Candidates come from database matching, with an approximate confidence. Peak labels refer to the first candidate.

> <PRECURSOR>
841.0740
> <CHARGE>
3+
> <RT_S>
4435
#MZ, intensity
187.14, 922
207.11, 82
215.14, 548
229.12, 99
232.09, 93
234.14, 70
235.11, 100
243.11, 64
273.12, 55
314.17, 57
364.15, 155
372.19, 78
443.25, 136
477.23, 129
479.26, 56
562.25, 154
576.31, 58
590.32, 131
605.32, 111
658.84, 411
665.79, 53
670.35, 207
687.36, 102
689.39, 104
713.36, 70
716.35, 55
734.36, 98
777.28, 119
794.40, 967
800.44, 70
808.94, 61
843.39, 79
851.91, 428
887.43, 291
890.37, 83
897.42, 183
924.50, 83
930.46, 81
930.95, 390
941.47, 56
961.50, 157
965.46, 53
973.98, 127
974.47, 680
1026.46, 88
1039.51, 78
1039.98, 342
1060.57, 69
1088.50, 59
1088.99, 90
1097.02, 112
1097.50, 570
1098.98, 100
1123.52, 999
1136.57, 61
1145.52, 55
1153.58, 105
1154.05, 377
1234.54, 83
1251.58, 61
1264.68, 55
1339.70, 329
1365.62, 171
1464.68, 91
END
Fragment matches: a2 (187.14) | b2 (215.14) | internal ID (229.12) | b4 (443.25) | internal VDYV (477.23) | y5-NH3 (605.32) | y11(2+) (658.84) | y12(2+) (716.35) | y14(2+) (794.40) | y15-NH3(2+) (843.39) | y15(2+) (851.91) | y16(2+) (887.43) | y17(2+) (930.95) | y18-H2O(2+) (965.46) | y18(2+) (974.47) | y19(2+) (1039.98) | y20-H2O(2+) (1088.50) | y20-NH3(2+) (1088.99) | y20(2+) (1097.50) | y10-NH3 (1136.57) | b21(2+) (1145.52) | y21(2+) (1154.05)
Proposed peptide: TIIDMSSAN[Deamidated]GVDYVIMGMPHRGR (very strong, 99%)
Chemical formula: C106H173N31O34S3
Monoisotopic mass: 2520.1923 Da
Bond coverage: 11 of 22
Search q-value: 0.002
Protein: 2-oxoglutarate dehydrogenase complex component E1 (Ogdh, Q60597)
Location: 292-314
Taxon: Mus musculus
Observed mass: 2520.200 Da

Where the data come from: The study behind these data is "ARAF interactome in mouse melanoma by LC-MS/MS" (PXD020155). The sample derives from Mus musculus. Conditions of this sample: strain: NRAS-mutated mouse melanoma cells; material: cultured melanoma cells; medium: HAM F-12 with 10% fetal bovine serum; extract: anti-ARAF immunoprecipitation, on-bead tryptic digest. The digestion used trypsin. These are HCD spectra acquired on Q Exactive HF-X.